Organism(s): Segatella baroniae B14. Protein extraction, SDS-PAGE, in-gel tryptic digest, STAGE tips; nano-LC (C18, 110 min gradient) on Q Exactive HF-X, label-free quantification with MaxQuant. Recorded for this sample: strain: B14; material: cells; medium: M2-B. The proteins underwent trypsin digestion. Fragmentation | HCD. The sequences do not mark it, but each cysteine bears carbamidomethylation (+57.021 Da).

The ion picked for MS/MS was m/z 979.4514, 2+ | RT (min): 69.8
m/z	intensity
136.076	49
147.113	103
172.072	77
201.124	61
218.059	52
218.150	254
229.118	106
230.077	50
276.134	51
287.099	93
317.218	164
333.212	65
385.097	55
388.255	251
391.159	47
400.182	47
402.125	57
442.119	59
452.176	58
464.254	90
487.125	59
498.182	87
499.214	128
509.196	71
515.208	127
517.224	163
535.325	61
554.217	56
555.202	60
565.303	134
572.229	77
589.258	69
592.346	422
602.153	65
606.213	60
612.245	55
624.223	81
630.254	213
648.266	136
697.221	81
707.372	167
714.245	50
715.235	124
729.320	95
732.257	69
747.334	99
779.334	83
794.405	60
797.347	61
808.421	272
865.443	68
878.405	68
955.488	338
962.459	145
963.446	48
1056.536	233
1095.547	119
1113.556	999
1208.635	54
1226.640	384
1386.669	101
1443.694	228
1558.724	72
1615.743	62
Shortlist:
#1 LDNGDGCLGTFTDGFAVAK - 99%
Calculated monoisotopic mass: 1956.8887 Da
Intensity explained: 70%
Bond coverage: 17 of 18
Protein: Outer membrane protein (PBR_0331, D8DXY2)
Taxon: Segatella baroniae
Observed mass: 1956.888 Da
Stretches of unproven order: L1-D2
Fragment ions:
136.076	49	unassigned
147.113	103	y1
172.072	77	int. NG
201.124	61	a2
218.059	52	int. GC
218.150	254	y2
229.118	106	b2
230.077	50	int. DN
276.134	51	int. GFA
287.099	93	int. DNG
317.218	164	y3
333.212	65	unassigned
385.097	55	unassigned
388.255	251	y4
391.159	47	int. DGFA
400.182	47	b4
402.125	57	int. DNGD
442.119	59	unassigned
452.176	58	unassigned
464.254	90	unassigned
487.125	59	unassigned
498.182	87	b5-NH3
499.214	128	unassigned
509.196	71	unassigned
515.208	127	b5
517.224	163	unassigned
535.325	61	y5
554.217	56	b6-H2O
555.202	60	b6-NH3
565.303	134	unassigned
572.229	77	b6
589.258	69	unassigned
592.346	422	y6
602.153	65	unassigned
606.213	60	unassigned
612.245	55	unassigned
624.223	81	unassigned
630.254	213	unassigned
648.266	136	unassigned
697.221	81	unassigned
707.372	167	y7
714.245	50	b7-H2O
715.235	124	b7-NH3
729.320	95	unassigned
732.257	69	b7
747.334	99	unassigned
779.334	83	unassigned
794.405	60	unassigned
797.347	61	unassigned
808.421	272	y8
865.443	68	unassigned
878.405	68	unassigned
955.488	338	y9
962.459	145	unassigned
963.446	48	unassigned
1056.536	233	y10
1095.547	119	y11-H2O
1113.556	999	y11
1208.635	54	y12-H2O
1226.640	384	y12
1386.669	101	y13
1443.694	228	y14
1558.724	72	y15
1615.743	62	y16